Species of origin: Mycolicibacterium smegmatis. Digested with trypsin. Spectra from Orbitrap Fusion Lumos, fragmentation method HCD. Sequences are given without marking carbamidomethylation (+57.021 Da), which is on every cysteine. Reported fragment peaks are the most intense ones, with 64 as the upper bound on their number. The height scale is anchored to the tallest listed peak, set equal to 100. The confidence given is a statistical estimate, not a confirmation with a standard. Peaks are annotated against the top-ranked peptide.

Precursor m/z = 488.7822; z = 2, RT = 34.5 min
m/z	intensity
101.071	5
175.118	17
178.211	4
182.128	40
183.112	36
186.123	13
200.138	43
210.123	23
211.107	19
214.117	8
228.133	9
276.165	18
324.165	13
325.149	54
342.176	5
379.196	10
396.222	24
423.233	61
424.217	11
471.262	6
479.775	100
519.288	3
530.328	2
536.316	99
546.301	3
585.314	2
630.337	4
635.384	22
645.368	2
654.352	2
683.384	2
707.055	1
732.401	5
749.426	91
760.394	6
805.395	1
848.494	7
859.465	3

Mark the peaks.
mz,ion
101.071,a1
175.118,y1
186.123,internal VN-CO
200.138,a2
210.123,b2-H2O
211.107,b2-NH3
214.117,internal VN
228.133,b2
276.165,y2
324.165,b3-H2O
325.149,b3-NH3
342.176,b3
423.233,y3
424.217,b4-NH3
479.775,precursor-H2O²⁺
519.288,y4-NH3
536.316,y4
635.384,y5
683.384,b6-H2O
732.401,y6-NH3
749.426,y6
848.494,y7

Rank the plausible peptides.
  QVNVLFTR (0.99)